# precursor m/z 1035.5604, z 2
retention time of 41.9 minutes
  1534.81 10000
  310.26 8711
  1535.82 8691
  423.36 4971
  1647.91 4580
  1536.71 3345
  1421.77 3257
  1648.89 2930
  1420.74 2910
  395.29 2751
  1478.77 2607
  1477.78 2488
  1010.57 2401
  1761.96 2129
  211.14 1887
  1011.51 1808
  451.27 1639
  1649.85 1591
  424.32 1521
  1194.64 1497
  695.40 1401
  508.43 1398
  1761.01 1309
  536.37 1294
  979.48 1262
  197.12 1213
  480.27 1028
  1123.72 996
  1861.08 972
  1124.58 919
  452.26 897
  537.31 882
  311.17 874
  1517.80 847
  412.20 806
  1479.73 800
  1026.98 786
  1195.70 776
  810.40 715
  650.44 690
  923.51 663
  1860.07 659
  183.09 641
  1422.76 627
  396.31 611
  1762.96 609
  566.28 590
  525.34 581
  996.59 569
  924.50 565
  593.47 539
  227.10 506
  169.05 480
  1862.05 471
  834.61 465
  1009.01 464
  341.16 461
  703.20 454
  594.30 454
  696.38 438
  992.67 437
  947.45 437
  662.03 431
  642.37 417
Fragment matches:
m/z 183.09: a2
m/z 211.14: b2
m/z 310.26: b3
m/z 395.29: a4
m/z 423.36: b4
m/z 424.32: b4 13C
m/z 451.27: y3
m/z 508.43: a5
m/z 536.37: b5
m/z 566.28: y4
m/z 593.47: b6
m/z 650.44: b7
m/z 695.40: y5
m/z 696.38: y5 13C
m/z 810.40: y6
m/z 923.51: y7
m/z 979.48: y18(2+)
m/z 992.67: y8-H2O
m/z 1010.57: y8
m/z 1011.51: y8 13C
m/z 1123.72: y9
m/z 1194.64: y10
m/z 1195.70: y10 13C
m/z 1420.74: y12
m/z 1477.78: y13
m/z 1478.77: y13 13C
m/z 1517.80: y14-NH3
m/z 1534.81: y14
m/z 1535.82: y14 13C
m/z 1647.91: y15
m/z 1648.89: y15 13C
m/z 1761.01: y16
m/z 1860.07: y17
Proposed peptide: IPVLIGGPEAISLDEDYLR
How sure: 0.99
Modifications: none
Precursor mass error: +0.9 ppm
Backbone bonds with an ion: 15 of 18
Neutral mass: 2069.106 Da

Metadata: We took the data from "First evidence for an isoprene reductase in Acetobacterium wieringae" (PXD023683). Experimental condition: organism: enrichment culture (Acetobacterium wieringae and Comamonas sp.); material: cells; medium: H2/bicarbonate minimal medium; treatment: no isoprene; time: 10 days. The protein sample was treated with trypsin for digestion. Spectra from Orbitrap Fusion Lumos, fragmentation method HCD. Low-resolution MS/MS; allow 0.5 m/z on fragment masses.